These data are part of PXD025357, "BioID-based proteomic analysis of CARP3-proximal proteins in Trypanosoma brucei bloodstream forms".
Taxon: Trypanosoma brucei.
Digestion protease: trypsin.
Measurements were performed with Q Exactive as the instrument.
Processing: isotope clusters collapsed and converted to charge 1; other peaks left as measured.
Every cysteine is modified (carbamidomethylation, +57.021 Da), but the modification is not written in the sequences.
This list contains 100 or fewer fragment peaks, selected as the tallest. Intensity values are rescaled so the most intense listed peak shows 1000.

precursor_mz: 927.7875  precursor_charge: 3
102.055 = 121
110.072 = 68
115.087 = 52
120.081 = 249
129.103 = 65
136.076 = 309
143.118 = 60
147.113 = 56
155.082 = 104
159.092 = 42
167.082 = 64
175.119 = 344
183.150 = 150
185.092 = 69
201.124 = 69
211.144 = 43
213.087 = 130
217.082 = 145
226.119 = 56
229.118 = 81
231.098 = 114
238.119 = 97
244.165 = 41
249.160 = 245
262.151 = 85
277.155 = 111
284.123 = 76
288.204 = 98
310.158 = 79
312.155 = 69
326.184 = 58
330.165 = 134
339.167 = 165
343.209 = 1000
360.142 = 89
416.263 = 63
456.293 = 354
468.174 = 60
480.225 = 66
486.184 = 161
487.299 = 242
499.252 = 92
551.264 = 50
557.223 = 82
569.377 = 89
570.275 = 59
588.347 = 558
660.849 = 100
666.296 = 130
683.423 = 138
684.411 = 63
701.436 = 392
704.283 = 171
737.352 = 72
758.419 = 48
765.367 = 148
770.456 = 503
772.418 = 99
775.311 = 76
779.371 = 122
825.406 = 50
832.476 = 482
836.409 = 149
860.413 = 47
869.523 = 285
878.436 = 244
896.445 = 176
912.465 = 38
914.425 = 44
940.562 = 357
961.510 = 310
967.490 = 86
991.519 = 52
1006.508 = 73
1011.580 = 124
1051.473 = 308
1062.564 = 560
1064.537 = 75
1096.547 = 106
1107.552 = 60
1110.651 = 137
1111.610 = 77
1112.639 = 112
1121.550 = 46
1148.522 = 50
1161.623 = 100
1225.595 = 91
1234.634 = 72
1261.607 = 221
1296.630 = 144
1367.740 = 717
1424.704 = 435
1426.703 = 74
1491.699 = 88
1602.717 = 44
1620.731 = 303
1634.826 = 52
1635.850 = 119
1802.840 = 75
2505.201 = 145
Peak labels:
- 175.12: y1
- 288.20: y2
- 416.26: y3
- 487.30: y4
- 588.35: y5
- 701.44: y6
- 832.48: y7
- 961.51: y8
- 1062.56: y9
- 1161.62: y10
- 2505.20: y22
- 277.16: b2
- 1051.47: b9
- 1148.52: b10
- 1261.61: b11
- 1491.70: b13
- 1620.73: b14
- 860.41: b15²⁺
- 683.42: y6-H2O
- 684.41: y6-NH3
- 1064.54: y18-NH3²⁺
- 737.35: b13-H2O²⁺
- 1602.72: b14-H2O
- 1802.84: b16-H2O
- 249.16: a2
- 312.16: internal EVT-H2O
- 330.17: internal EVT
- 360.14: internal TEE
- 570.28: internal PLTEE
- 102.06: imm E
- 136.08: imm Y
Putative IDs:
  YLSSEGREEPLTEEVTEMITAQIR (secure, 99%)
PTMs: none
Theoretical neutral mass: 2780.3538 Da
Explained intensity: 38%
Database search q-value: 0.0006
Protein: Calcium-transporting ATPase (Tb08.29O4.290, Q57VN8)
Location: 575-598
Taxon: Trypanosoma brucei